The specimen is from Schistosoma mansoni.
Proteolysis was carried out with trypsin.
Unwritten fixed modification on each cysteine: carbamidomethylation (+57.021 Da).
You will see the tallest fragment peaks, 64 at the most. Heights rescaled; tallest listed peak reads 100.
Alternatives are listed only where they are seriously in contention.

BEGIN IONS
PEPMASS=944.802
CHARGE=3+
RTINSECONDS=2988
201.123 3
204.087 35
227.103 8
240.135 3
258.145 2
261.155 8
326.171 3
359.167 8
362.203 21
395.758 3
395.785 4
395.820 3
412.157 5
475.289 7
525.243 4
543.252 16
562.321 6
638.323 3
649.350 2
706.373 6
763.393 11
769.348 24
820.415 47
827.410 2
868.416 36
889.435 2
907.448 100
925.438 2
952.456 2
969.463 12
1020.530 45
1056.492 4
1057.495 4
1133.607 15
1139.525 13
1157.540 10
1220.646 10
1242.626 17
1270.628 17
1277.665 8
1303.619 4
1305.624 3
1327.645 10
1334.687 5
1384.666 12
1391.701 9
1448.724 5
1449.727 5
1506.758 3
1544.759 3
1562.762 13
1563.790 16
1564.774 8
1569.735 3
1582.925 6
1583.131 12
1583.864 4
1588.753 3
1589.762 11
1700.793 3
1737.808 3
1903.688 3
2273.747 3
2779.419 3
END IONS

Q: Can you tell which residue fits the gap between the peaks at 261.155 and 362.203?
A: With a residue mass of 101.048, threonine (T) matches the gap of 101.048.

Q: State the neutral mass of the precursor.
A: Computed: 2831.384 Da. Method: (m/z − 1.00728) × 3.

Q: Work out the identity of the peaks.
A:
261.155,y3
362.203,y4
475.289,y5
562.321,y6
649.350,y7
706.373,y8
763.393,y9
820.415,y10
907.448,y11
1020.530,y12
1133.607,y13
1220.646,y14
1277.665,y15
1334.687,y16
1391.701,y17
1448.724,y18
1562.762,y20
359.167,b3
543.252,b5
769.348,b7
868.416,b8
969.463,b9
1056.492,b10
1157.540,b11
1270.628,b12
1327.645,b13
1384.666,b14
889.435,y11-H2O
1544.759,y20-H2O
525.243,b5-H2O
1139.525,b11-H2O
1242.626,a12
201.123,VT internal
227.103,PE internal
240.135,GSL-H2O internal
258.145,GSL internal
326.171,PEV internal
1057.495,b10 M+1
1449.727,y18 M+1

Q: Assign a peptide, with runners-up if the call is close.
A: SRDPSPEVTSTLGGGGGGSLLSGGGSSLTGGK
Est. probability: 0.99
Also possible: -

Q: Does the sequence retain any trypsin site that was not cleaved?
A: 1 skipped, after R2.